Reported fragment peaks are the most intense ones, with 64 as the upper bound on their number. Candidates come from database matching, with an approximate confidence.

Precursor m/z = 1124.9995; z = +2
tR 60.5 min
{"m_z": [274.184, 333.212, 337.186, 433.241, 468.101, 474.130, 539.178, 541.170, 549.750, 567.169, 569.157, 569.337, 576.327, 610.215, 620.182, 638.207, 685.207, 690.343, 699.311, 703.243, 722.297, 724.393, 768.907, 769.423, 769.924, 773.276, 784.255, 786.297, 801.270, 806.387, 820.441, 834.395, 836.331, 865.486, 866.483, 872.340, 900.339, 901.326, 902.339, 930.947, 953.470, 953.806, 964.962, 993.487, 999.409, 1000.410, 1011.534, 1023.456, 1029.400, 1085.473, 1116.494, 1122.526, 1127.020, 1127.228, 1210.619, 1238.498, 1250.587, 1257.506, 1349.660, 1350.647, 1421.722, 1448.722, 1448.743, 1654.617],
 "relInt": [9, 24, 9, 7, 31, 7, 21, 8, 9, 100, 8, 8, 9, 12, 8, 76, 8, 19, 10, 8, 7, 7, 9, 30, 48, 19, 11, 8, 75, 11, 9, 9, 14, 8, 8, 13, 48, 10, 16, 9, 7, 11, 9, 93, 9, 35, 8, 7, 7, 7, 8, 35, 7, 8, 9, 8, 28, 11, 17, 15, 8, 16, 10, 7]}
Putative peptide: DGSC[Trioxidation]GVAYVVQEPGDYEVSVK (prob. 85%); else none of these (prob. 15%)
Mods: trioxidation on C4 | Chemical formula: C95H145N23O38S | Theoretical neutral mass: 2247.9842 Da | Mass error: +0.1 ppm | Explained intensity: 58% | From protein: Filamin-A (FLNA, P21333) | Protein positions: 2290-2310 | Species: Homo sapiens
Peak labels: 333.21: y3+, 433.24: internal VAYV, 468.10: b5+, 539.18: a6+, 567.17: b6+, 610.22: a7+, 638.21: b7+, 724.39: y6+, 773.28: a8+, 801.27: b8+, 806.39: y14++, 872.34: a9+, 900.34: b9+, 993.49: y9+, 999.41: b10+, 1116.49: p-NH3++, 1122.53: y10+, 1238.50: b12-H2O+, 1250.59: y11+, 1349.66: y12+, 1448.72: y13+

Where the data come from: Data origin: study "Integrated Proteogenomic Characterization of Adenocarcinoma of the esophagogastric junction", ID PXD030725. The sample analysed here came from Homo sapiens. Conditions of this sample: material: esophagogastric junction tissue. Digestion was done with trypsin. Data acquired on autoflex.